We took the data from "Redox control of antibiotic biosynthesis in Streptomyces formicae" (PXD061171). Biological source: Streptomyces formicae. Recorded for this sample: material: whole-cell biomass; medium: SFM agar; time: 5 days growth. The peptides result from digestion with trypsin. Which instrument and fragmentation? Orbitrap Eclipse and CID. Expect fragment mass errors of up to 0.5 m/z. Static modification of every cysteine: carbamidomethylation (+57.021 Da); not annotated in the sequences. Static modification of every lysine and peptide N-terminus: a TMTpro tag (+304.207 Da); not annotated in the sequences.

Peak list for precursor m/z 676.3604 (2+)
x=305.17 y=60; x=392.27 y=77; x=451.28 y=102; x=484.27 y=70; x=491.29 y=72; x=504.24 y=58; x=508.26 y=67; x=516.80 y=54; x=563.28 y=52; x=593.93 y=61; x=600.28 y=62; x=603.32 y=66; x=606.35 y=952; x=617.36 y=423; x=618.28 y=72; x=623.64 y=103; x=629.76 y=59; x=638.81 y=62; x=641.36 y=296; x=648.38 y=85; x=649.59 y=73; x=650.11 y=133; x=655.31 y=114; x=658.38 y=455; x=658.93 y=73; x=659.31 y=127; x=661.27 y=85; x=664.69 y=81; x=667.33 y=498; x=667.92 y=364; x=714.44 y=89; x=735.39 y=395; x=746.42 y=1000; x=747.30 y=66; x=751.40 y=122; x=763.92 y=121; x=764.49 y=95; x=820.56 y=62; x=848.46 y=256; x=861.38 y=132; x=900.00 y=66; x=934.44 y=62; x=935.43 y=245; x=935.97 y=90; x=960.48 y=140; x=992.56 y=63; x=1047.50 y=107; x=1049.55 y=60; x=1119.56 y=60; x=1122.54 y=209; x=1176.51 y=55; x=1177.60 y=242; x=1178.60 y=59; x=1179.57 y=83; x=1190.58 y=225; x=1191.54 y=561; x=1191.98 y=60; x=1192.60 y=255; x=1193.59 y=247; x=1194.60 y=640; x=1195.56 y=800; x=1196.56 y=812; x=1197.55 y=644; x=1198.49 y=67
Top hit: SVDELSGGQR 0.99
Error: -0.1 ppm
Matched intensity: 38%
Backbone bonds with an ion: 9 of 9
Explained peaks: y5 = 504.24, y6 = 617.36, y7 = 746.42, y8 = 861.38, y9 = 960.48, b1 = 392.27, b2 = 491.29, b3 = 606.35, b4 = 735.39, b5 = 848.46, b6 = 935.43, b7 = 992.56, b8 = 1049.55, b9 = 1177.60, y6-NH3 = 600.28, a5 = 820.56, p-H2O 2+ = 667.33, y6 iso1 = 618.28, y7 iso1 = 747.30, b9 iso1 = 1178.60